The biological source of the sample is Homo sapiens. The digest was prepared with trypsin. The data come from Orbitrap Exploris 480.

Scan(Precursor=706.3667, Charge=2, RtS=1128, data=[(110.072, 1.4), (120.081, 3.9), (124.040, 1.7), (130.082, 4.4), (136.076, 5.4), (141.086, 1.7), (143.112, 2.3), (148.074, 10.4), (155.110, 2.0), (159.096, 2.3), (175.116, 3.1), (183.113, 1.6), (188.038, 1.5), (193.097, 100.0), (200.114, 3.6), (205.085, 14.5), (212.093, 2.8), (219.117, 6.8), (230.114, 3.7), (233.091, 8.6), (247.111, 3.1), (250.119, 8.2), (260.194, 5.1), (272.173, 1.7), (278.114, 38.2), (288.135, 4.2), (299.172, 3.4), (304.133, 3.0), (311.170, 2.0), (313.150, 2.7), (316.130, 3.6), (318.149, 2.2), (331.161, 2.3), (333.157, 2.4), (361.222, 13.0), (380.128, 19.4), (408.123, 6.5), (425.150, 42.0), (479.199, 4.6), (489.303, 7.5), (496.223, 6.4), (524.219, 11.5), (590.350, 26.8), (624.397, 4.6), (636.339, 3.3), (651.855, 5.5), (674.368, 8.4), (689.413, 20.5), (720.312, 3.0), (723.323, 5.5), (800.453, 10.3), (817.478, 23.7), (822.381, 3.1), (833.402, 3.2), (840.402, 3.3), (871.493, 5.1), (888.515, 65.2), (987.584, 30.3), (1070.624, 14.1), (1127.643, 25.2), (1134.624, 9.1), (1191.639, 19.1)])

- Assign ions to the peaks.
  - imm(Y), 136.076
- a1, 193.097
- internal M(+15.99)V-CO, 219.117
- internal TQ, 230.114
- internal M(+15.99)V, 247.111
- a2, 250.119
- y2, 260.194
- b2, 278.114
- internal VAQ, 299.172
- internal GM(+15.99)V, 304.133
- internal TQT-H2O, 313.150
- internal M(+15.99)VA, 318.149
- internal TQT, 331.161
- b3, 425.150
- y4, 489.303
- a4, 496.223
- b4, 524.219
- y5, 590.350
- precursor-CH4SO^2, 674.368
- y6, 689.413
- y7-NH3, 800.453
- y7, 817.478
- b7, 822.381
- y8-NH3, 871.493
- y8, 888.515
- y9, 987.584
- y10-CH4SO, 1070.624
- y11-CH4SO, 1127.643
- y10, 1134.624
- y11, 1191.639

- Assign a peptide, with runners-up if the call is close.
  (+57.02)-YGM(+15.99)VAQVTQTLK - probable, 85%

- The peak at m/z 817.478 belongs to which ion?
  The signal at m/z 817.478 corresponds to y7, namely the last 7 residues (QVTQTLK), charge 1+.

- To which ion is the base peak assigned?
  m/z 193.097 represents a1, namely the first residue (Y), charge 1+, minus CO.